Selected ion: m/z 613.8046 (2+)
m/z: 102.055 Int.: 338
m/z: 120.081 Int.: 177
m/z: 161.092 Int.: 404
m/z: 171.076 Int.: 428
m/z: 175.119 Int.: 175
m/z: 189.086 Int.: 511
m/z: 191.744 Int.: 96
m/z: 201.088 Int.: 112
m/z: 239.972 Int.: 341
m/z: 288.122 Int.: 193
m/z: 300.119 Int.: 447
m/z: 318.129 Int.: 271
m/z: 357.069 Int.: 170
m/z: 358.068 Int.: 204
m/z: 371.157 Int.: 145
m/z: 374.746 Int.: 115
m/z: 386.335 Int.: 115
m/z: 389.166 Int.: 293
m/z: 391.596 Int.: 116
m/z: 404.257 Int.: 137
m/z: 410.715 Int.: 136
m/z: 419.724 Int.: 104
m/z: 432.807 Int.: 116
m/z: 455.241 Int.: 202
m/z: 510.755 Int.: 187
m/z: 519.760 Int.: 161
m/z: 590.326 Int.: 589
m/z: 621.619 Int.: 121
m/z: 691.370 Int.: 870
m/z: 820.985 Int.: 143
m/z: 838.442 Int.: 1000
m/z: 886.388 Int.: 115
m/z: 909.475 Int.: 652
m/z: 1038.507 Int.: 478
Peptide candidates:
#1 TSEAFTGETKR (near certain, 99%)
Precursor mass error: +0.6 ppm | Explained intensity: 80% | Bond coverage: 7 of 10 | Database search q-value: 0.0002 | Observed mass: 1225.595 Da | Order taken from the database: T1-S2, G7-E8, T9-K10
Peak labels:
y1: 175.119
y3: 404.257
y5: 590.326
y6: 691.370
y7: 838.442
y7^2+: 419.724
y8: 909.475
y8^2+: 455.241
y9: 1038.507
y9^2+: 519.760
b2: 189.086
b3: 318.129
b4: 389.166
y7-18^2+: 410.715
y9-18^2+: 510.755
b2-18: 171.076
b3-18: 300.119
b4-18: 371.157
a2: 161.092
imm E: 102.055
imm F: 120.081

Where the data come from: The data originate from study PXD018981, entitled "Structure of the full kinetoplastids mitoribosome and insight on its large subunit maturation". The study covers Leishmania tarentolae and Trypanosoma cruzi cruzi. Enzymatic digestion was performed using trypsin. The measurements were made on Q Exactive.